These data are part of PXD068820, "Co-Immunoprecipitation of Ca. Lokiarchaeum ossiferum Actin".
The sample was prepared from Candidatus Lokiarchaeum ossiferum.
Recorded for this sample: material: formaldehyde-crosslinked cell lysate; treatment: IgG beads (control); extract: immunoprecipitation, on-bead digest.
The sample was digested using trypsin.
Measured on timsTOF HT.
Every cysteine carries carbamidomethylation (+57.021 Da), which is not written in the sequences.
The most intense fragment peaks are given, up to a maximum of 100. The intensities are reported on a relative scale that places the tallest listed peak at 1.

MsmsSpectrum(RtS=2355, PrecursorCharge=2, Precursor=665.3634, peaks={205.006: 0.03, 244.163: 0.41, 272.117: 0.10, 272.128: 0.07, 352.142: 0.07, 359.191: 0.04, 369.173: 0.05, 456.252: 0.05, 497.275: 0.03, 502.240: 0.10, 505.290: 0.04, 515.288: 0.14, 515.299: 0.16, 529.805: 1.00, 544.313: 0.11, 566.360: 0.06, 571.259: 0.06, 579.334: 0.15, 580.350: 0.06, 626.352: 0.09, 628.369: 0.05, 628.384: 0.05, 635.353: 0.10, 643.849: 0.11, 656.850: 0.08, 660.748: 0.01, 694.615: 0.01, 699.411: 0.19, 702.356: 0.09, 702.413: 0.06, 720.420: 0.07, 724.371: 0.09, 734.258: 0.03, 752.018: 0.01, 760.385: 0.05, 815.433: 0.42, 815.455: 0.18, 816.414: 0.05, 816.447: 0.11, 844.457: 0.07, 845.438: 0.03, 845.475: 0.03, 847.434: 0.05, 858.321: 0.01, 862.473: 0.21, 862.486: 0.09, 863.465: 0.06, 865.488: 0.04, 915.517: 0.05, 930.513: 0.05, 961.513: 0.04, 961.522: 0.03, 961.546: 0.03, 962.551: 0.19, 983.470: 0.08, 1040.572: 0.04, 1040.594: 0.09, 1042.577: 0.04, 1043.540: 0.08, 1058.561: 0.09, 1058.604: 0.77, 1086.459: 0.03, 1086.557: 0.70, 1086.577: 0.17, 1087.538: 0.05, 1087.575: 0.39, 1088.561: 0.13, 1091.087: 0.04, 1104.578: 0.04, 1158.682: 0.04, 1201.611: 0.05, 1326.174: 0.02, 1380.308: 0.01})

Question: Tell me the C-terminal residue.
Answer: Lysine (K).

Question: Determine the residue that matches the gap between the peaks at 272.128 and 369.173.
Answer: Spacing 97.045 -> proline (P), residue mass 97.053.

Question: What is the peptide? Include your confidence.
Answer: [Carbamyl]-EVPVYAIRDPK [probable]

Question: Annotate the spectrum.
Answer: 244.163 y2; 359.191 y3; 515.299 y4; 628.384 y5; 699.411 y6; 862.473 y7; 961.546 y8; 1058.604 y9; 529.805 y9^2; 579.334 y10^2; 272.128 b2; 369.173 b3; 702.356 b6; 815.433 b7; 1086.557 b9; 497.275 y4-18; 844.457 y7-18; 845.438 y7-17; 1040.594 y9-18; 1058.561 a9; 656.850 precursor-17^2; 544.313 internal-PVYAI

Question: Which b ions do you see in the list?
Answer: b2, b3, b6, b7 and b9.

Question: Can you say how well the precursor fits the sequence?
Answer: Against the calculated m/z of 665.3617, the error is +2.6 ppm.

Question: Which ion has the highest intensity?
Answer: mz=529.805; ion=y9^2; description=the last 9 residues (PVYAIRDPK), charge 2+

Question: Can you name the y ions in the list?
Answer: y2, y3, y4, y5, y6, y7, y8, y9 and y10.